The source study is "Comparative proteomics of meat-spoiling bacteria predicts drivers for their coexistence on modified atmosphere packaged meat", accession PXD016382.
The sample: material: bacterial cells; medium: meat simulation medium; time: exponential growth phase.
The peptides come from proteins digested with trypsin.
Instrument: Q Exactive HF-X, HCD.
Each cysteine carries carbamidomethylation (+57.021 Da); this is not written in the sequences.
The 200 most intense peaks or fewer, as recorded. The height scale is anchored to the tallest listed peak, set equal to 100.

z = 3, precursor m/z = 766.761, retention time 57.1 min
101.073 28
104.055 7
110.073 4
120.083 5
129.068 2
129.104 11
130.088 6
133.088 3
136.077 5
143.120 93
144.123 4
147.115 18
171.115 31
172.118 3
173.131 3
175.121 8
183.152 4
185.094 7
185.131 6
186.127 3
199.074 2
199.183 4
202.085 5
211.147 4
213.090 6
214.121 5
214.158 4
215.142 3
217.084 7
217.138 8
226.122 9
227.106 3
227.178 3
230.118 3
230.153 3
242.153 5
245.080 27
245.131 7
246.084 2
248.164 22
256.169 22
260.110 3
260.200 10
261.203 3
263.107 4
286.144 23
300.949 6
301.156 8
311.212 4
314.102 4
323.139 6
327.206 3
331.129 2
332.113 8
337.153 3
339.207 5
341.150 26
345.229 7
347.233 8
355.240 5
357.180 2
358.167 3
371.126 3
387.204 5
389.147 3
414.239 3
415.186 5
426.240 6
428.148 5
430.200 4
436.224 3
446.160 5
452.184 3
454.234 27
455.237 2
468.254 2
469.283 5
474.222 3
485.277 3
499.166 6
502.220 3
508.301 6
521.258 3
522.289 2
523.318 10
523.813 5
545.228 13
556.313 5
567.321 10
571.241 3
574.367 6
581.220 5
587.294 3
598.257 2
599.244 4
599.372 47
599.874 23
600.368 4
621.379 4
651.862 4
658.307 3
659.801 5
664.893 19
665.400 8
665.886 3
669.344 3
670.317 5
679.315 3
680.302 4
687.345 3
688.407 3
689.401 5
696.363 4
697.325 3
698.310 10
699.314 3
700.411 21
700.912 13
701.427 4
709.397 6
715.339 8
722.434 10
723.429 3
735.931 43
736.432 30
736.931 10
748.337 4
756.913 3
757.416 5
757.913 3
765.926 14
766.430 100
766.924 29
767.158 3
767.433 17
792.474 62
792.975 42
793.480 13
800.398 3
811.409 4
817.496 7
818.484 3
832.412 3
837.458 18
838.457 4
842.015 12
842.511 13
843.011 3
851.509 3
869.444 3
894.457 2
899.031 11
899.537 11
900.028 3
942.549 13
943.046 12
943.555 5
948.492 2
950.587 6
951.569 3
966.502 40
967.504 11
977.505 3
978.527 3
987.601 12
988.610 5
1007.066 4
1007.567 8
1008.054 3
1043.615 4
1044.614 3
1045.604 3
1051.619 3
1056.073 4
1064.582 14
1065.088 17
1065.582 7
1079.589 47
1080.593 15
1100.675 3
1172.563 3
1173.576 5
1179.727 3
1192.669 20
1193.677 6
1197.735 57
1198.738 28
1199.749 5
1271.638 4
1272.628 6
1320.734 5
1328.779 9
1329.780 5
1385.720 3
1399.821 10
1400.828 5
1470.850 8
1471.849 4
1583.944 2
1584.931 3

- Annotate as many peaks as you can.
  imm(M) 104.055, y(1)-18 129.104, y(1)-17 130.088, a(2) 143.120, a(2) iso1 144.123, y(1) 147.115, b(2) 171.115, b(2) iso1 172.118, PI-28 internal 183.152, LA internal 185.131, NV-28 internal 186.127, ES-18 internal 199.074, SN internal 202.085, PI internal 211.147, NV internal 214.121, ES internal 217.084, y(2)-18 230.153, DE internal 245.080, DE internal iso1 246.084, y(2) 248.164, LAA internal 256.169, b(3) 286.144, SNV internal 301.156, DES-18 internal 314.102, NVL internal 327.206, ESN internal 331.129, DES internal 332.113, y(3) 347.233, VLAA internal 355.240, IDE internal 358.167, SNVL internal 414.239, b(4) 415.186, ESNV internal 430.200, DESN internal 446.160, b(5) 502.220, y(5) 574.367, b(6)-18 598.257, b(6)-17 599.244, y(11)^2+ 599.372, y(11)^2+ iso1 599.874, y(12)^2+ 664.893, y(12)^2+ iso1 665.400, a(7) 687.345, b(7)-18 697.325, b(7)-17 698.310, b(7)-17 iso1 699.314, y(13)^2+ 700.411, y(13)^2+ iso1 700.912, b(7) 715.339, y(14)^2+ 735.931, y(14)^2+ iso1 736.432, y(14)^2+ iso2 736.931, y(15)^2+ 792.474, y(15)^2+ iso1 792.975, y(15)^2+ iso2 793.480, y(7) 817.496, y(16)^2+ 842.015, y(16)^2+ iso1 842.511, y(16)^2+ iso2 843.011, y(17)^2+ 899.031, y(17)^2+ iso1 899.537, y(18)^2+ 942.549, y(18)^2+ iso1 943.046, y(18)^2+ iso2 943.555, y(9) 987.601, y(9) iso1 988.610, y(19)^2+ 1007.066, y(19)^2+ iso1 1007.567, y(20)-17^2+ 1056.073, y(20)^2+ 1064.582, y(20)^2+ iso1 1065.088, y(20)^2+ iso2 1065.582, y(10) 1100.675, y(11)-18 1179.727, y(11) 1197.735, y(11) iso1 1198.738, y(11) iso2 1199.749, y(12) 1328.779, y(12) iso1 1329.780, y(13) 1399.821, y(13) iso1 1400.828, y(14) 1470.850, y(14) iso1 1471.849, y(15) 1583.944

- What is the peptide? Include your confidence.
  GIDESNVLAAMPIGIKDNIVTK [99%]